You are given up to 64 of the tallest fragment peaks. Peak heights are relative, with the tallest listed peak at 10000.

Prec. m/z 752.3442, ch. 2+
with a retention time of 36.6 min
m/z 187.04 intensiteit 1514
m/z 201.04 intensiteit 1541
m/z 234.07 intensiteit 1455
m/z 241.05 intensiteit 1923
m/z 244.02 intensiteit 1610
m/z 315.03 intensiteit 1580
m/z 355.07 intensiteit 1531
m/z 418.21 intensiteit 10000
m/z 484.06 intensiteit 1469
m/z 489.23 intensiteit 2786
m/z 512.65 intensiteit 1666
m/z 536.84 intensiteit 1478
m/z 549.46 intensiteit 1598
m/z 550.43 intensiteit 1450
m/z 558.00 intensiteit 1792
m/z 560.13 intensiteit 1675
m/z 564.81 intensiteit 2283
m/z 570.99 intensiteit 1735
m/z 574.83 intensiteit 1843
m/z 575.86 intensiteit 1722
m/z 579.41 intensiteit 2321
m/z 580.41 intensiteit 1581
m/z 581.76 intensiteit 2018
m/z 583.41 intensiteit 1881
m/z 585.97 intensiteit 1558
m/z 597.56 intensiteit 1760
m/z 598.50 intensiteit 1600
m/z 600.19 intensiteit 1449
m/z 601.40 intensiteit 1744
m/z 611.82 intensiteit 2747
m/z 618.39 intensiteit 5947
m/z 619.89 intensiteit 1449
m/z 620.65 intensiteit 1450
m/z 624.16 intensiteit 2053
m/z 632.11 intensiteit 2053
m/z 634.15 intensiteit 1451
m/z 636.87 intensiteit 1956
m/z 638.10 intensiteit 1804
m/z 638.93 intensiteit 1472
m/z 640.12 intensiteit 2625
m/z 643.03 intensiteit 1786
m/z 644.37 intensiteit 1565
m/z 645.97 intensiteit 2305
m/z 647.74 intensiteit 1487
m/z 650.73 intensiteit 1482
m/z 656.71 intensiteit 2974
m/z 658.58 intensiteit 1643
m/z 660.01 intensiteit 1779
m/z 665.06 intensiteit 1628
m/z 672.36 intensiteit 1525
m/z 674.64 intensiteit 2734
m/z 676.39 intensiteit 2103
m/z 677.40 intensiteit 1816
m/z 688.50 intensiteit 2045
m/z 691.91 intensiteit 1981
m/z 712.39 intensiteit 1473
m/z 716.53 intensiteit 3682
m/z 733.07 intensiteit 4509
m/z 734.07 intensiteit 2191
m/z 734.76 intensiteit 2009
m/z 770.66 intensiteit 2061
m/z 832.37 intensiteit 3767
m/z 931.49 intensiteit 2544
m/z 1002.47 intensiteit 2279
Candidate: EEGGEAVVDEAPSSK, 0.99
Modifications: none; Molecular formula: C61H98N16O28; Mass error: +0.1 ppm; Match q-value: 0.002; Measured neutral mass: 1502.674 Da; Cleavage: one end was not made by the enzyme; Order taken from the database: E1-E5, V8-D9, P12-S13, S14-K15
Fragment annotation:
  234.07 y2
  241.05 b2-18
  355.07 b4-18
  418.21 y4
  484.06 b5-18
  489.23 y5
  618.39 y6
  832.37 y8
  931.49 y9
  1002.47 y10

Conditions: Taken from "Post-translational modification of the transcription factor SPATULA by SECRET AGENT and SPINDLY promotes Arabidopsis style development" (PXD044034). The sample was sourced from Arabidopsis thaliana. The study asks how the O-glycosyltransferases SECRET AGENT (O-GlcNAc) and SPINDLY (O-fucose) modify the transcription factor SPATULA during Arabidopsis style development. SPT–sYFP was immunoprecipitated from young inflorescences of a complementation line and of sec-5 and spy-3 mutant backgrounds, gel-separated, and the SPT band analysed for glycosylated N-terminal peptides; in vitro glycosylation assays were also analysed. Protein digestion was performed with trypsin. The instrument was Orbitrap Fusion, and the fragmentation method was HCD. Fragment masses are of low resolution, good to about 0.5 m/z.